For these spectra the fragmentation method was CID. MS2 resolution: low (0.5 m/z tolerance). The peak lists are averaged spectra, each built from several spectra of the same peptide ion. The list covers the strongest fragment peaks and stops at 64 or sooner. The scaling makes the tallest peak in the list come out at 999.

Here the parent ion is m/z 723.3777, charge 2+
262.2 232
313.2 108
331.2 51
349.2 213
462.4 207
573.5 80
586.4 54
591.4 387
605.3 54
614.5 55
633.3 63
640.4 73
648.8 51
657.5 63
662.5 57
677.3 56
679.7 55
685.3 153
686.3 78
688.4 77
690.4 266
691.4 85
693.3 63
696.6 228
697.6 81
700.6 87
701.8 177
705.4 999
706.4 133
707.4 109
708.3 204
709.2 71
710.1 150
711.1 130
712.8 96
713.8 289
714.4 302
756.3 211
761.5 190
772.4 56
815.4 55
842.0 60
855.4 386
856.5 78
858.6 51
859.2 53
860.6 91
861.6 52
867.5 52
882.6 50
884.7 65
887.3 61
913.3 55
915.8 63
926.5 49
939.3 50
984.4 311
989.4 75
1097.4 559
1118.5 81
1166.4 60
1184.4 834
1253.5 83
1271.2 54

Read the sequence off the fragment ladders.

At charge 2+, a precursor m/z of 723.3777 gives a neutral mass of 1444.741 Da.

y ions in order from the C-terminus, measured from water plus a proton (19.018):
y2 262.2: +243.2 = a gap that fits D + K/Q, or E + N, or G + W, or R + S (order open)
y3 349.2: +87.0 = S
y4 462.4: +113.2 = L/I
y5 591.4: +129.0 = E
y6 690.4: +99.0 = V
y7 761.5: +71.1 = A
y8 860.6: +99.1 = V
y9 989.4: +128.8 = E
y10 1118.5: +129.1 = E
Last y -> MH+ (whole peptide): 327.2 = a stretch that the mass alone does not identify

Reading from the N-terminal end, the b series starts at a proton (1.007):
b ion 586.4: +585.4 = a stretch that the mass alone does not identify
b ion 685.3: +98.9 = V
b ion 756.3: +71.0 = A
b ion 855.4: +99.1 = V
b ion 984.4: +129.0 = E
b ion 1097.4: +113.0 = L/I
b ion 1184.4: +87.0 = S
Last b -> MH+ - H2O (whole peptide): 243.3 = a gap that fits D + K/Q, or E + N, or G + W, or R + S (order open)

Partial sequence: (327.2 Da)EEVAVELS(243.2 Da). Read L as L or I.

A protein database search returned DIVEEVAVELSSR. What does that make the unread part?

The gap of 327.2 is DIV, calculated 327.179.
The gap of 243.2 is SR, calculated 243.133.
The whole peptide comes to 1444.741 Da, against 1444.741 measured.

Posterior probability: 0.99
What each peak is: b11 = 1184.4, b10 = 1097.4, y5 = 591.4, b8 = 855.4, b9 = 984.4, prec-H2O++ = 714.4, y6 = 690.4, y2 = 262.2, y3 = 349.2, b7 = 756.3, y4 = 462.4, y7 = 761.5, b6 = 685.3, y8 = 860.6, y6 isotope = 691.4, b12-H2O = 1253.5, y10 = 1118.5, b6 isotope = 686.3, b8 isotope = 856.5, y9 = 989.4, b5 = 586.4, y8 isotope = 861.6, y3-H2O = 331.2